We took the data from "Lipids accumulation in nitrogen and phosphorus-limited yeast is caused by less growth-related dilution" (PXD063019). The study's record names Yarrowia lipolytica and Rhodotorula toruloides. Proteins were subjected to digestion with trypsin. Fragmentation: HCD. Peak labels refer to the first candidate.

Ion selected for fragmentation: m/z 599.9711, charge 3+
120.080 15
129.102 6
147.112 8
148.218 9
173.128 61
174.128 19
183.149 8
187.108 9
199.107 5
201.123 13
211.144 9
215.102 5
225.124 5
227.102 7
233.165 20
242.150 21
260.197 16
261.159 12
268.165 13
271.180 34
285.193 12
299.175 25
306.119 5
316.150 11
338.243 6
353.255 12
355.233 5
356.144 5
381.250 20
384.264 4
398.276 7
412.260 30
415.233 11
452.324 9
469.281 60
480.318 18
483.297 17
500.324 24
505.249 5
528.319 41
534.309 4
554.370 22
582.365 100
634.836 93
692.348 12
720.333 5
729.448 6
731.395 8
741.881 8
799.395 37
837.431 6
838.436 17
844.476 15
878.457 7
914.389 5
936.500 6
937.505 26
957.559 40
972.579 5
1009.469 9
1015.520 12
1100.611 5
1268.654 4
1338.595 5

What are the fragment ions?
147.11: y1
260.20: y2
878.46: y7
1015.52: y8
1268.65: y11
634.84: y11 2+
692.35: y12 2+
741.88: y13 2+
799.40: y14 2+
201.12: b2
316.15: b3
129.10: y1-H2O
173.13: a2
505.25: PGVHN internal
120.08: immonium F

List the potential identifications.
SLDVDPGVHNLFEDLK
Assignment confidence: high, 99%
Other contenders: none in contention

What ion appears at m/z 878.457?
For m/z 878.457, the assignment is y7: the last 7 residues (NLFEDLK), charge 1+.

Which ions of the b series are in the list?
b2 and b3.